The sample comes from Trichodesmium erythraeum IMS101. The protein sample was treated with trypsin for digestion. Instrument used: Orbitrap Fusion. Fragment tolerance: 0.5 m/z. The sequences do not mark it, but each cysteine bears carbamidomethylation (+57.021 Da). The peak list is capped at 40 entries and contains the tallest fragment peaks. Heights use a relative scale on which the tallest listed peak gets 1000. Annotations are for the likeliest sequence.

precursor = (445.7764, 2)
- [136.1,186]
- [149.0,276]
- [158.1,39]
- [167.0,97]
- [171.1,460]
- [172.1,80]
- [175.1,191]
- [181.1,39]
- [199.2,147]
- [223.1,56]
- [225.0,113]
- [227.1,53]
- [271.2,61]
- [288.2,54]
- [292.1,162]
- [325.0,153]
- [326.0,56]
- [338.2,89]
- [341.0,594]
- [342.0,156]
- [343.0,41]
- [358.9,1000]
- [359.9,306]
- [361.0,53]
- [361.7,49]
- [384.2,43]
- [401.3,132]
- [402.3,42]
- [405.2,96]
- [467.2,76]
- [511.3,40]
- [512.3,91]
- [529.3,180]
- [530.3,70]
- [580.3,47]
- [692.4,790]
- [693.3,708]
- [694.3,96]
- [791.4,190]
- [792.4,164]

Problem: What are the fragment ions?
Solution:
| m/z | ion |
|---|---|
| 136.1 | immonium Y |
| 158.1 | y1-NH3 |
| 171.1 | a2 |
| 175.1 | y1 |
| 181.1 | b2-H2O |
| 199.2 | b2 |
| 271.2 | y2-NH3 |
| 288.2 | y2 |
| 384.2 | y3-NH3 |
| 401.3 | y3 |
| 402.3 | y3 isotope |
| 511.3 | y4-H2O |
| 512.3 | y4-NH3 |
| 529.3 | y4 |
| 530.3 | y4 isotope |
| 692.4 | y5 |
| 791.4 | y6 |

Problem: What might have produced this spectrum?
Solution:
1) VVYQLLR (prob. 99%)

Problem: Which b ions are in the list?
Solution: b2.

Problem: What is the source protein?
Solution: cysteine synthase (Tery_4742, Q10VM5), residues 259 to 265.

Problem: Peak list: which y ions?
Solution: y1, y2, y3, y4, y5 and y6.